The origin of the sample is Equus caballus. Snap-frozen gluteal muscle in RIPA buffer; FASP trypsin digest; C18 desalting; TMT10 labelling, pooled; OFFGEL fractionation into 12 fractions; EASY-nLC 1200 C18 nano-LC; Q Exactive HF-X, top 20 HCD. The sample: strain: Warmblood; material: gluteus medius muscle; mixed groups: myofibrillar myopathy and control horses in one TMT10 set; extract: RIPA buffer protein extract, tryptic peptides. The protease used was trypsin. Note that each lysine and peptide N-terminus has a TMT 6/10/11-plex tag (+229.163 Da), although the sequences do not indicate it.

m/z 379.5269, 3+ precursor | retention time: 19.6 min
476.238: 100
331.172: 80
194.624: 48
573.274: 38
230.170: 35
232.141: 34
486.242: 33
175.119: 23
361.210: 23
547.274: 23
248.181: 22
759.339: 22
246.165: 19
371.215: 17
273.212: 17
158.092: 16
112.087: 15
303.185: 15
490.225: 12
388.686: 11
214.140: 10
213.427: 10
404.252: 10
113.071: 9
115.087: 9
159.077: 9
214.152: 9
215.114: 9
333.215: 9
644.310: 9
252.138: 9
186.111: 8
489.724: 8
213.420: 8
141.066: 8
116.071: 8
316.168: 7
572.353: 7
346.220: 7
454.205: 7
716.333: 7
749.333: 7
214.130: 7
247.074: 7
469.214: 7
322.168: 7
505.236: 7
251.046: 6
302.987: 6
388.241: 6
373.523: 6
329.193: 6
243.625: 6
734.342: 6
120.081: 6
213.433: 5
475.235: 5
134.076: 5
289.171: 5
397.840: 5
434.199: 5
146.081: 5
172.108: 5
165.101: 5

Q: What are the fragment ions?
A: 476.238: b_2 | 331.172: y_6^2+ | 194.624: y_3^2+ | 573.274: y_5-NH3 | 230.170: tag ion | 232.141: y_2 | 486.242: y_4-NH3 | 175.119: y_1 | 361.210: b_1 | 547.274: b_3 | 759.339: y_7-NH3 | 371.215: y_3-NH3 | 158.092: y_1-NH3 | 112.087: imm. R-NH3 | 388.686: y_7^2+ | 159.077: internal AS | 215.114: y_2-NH3 | 333.215: a_1 | 644.310: y_6-NH3 | 252.138: y_4^2+ | 186.111: y_3-NH3^2+ | 141.066: internal AS-H2O | 749.333: b_5 | 214.130: y_2-H2O | 322.168: y_6-H2O^2+ | 388.241: y_3 | 373.523: p-H2O^3+ | 243.625: y_4-NH3^2+

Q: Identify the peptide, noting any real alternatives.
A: MDASDRGR - high, 99%

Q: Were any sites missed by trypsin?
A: 1 skipped, after R6.

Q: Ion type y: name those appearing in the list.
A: y1, y2, y3, y4, y6 and y7.

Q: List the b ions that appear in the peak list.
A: b1, b2, b3 and b5.

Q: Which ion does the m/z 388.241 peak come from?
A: Peak m/z 388.241 -> y_3: the last 3 residues (RGR), charge 1+.